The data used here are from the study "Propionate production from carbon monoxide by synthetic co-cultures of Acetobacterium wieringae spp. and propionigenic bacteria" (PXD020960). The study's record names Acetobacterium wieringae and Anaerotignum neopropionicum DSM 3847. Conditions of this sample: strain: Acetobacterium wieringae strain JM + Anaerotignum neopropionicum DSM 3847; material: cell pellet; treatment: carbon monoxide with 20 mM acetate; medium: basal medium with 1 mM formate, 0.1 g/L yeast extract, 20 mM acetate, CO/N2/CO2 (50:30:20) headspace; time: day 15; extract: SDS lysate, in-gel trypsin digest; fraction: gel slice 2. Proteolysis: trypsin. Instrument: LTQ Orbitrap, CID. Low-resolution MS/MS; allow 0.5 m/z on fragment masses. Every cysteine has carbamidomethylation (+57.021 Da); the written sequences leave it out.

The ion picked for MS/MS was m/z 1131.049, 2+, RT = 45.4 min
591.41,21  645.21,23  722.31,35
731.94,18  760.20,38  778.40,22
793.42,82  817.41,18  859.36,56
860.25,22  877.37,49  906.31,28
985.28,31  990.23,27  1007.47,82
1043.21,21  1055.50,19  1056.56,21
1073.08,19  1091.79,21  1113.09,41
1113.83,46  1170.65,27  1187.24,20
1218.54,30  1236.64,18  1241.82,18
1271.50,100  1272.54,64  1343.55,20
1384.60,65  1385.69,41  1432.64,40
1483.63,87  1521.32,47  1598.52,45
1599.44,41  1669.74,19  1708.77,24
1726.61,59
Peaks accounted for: 591.41 (y5) | 722.31 (y6) | 793.42 (y7) | 906.31 (y8) | 1007.47 (y9) | 1170.65 (y10) | 1271.50 (y11) | 1384.60 (y12) | 1483.63 (y13) | 1598.52 (y14) | 1669.74 (y15) | 1726.61 (y16) | 985.28 (y19^2) | 778.40 (b8) | 877.37 (b9) | 990.23 (b10) | 1708.77 (y16-H2O) | 645.21 (b7-H2O) | 760.20 (b8-H2O) | 859.36 (b9-H2O) | 1236.64 (b12-H2O) | 1272.54 (y11 isotope) | 1385.69 (y12 isotope) | 1599.44 (y14 isotope)
Peptide: EYGGQGADVLTYTLAMEEVSK [probable, 90%]
Mods: none; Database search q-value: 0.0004; Protein: Acyl-CoA dehydrogenase (acdA_1, A0A136WBL6); Precursor neutral mass: 2260.083 Da; Order not shown by the fragments: E1-Y2, G3-Q5, E17-K21